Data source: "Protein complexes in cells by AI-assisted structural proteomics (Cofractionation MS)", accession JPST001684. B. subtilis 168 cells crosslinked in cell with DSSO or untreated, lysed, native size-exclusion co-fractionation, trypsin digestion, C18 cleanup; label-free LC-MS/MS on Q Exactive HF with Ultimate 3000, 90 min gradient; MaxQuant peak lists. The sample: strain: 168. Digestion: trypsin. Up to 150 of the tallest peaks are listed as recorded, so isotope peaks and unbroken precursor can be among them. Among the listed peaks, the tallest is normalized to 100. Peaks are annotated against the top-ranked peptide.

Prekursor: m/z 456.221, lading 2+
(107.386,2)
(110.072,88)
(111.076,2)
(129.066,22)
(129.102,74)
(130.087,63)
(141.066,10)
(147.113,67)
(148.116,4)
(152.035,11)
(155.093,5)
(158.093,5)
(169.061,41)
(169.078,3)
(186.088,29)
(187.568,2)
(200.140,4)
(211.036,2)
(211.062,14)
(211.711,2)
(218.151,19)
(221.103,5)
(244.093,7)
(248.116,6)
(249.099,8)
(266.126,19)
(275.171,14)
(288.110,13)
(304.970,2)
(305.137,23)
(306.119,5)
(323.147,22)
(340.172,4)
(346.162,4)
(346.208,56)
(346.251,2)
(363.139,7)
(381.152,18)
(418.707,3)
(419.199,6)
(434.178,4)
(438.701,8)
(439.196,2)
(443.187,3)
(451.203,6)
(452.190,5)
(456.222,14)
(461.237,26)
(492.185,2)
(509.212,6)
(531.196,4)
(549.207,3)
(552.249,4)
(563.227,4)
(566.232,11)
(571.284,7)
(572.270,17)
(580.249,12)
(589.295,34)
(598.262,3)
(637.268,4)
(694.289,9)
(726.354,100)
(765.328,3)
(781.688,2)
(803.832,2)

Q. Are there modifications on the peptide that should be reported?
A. None.

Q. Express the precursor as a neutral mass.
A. Result 910.427 Da; calc: (m/z − 1.00728) × 2.

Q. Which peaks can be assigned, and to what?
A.
  147.113 y1 +K
  218.151 y2 +A
  275.171 y3 +G
  346.208 y4 +A
  461.237 y5 +D
  589.295 y6 +Q
  726.354 y7 +H
  186.088 b2 +GQ
  323.147 b3 +H
  451.203 b4 +Q
  566.232 b5 +D
  637.268 b6 +A
  694.289 b7 +G
  765.328 b8 +A
  129.102 y1-H2O
  130.087 y1-NH3
  200.140 y2-H2O
  571.284 y6-H2O
  572.270 y6-NH3
  418.707 y8-H2O^2
  419.199 y8-NH3^2
  169.061 b2-NH3
  305.137 b3-H2O
  306.119 b3-NH3
  434.178 b4-NH3
  549.207 b5-NH3
  158.093 a2
  456.222 p^2
  129.066 int. AG
  244.093 int. QD
  266.126 int. QH
  381.152 int. HQD
  452.190 int. HQDA
  509.212 int. QHQD
  110.072 immonium H
  111.076 immonium H+i
  148.116 y1+i

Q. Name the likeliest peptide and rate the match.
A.
- GQHQDAGAK: 0.99

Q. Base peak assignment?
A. Ion: y7. m/z: 726.354. Corresponds to the last 7 residues (HQDAGAK), charge 1+.

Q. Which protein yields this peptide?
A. Iron-sulfur cluster assembly protein SufB (sufB, O32162), residues 322 to 330.

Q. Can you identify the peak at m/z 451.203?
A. m/z 451.203 represents b4, namely the first 4 residues (GQHQ), charge 1+.